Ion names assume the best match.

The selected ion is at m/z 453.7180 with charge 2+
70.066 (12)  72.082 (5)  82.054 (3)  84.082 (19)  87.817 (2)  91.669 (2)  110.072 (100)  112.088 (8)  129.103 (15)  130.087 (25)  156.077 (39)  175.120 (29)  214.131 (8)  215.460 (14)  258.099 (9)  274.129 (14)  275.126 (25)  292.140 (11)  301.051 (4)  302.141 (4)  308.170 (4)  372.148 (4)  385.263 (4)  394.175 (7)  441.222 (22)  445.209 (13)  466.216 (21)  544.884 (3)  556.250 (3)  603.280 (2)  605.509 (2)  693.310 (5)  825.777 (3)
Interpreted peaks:
175.120 y(1)+ +R
441.222 y(3)+ +HE
556.250 y(4)+ +D
693.310 y(5)+ +H
214.131 b(2)+ +GR
466.216 b(4)+ +HD
603.280 b(5)+ +H
302.141 b(5)++
445.209 prec-NH3++
110.072 Imm-H
112.088 Imm-R-NH3
Leading candidate: GRHDHER
ID confidence: 0.99
Competing matches: n/a
Mods: none
Molecular formula: C35H55N17O12
Calculated mass: 905.4216 Da
Share of listed intensity explained: 49%
Cleavages seen: 5 of 6
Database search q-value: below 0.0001
From protein: Zinc finger CCCH domain-containing protein 13 (Zc3h13, E9Q784)
Residues: 398-404
Organism: Mus musculus
Neutral mass: 905.421 Da

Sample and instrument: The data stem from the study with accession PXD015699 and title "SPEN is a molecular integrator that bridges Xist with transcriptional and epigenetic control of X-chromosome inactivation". The sample was sourced from Mus musculus. Conditions of this sample: material: nuclear extract; extract: GFP-trap immunoprecipitate. Protease: trypsin. Tandem mass spectra were obtained on Q Exactive HF-X by means of HCD fragmentation.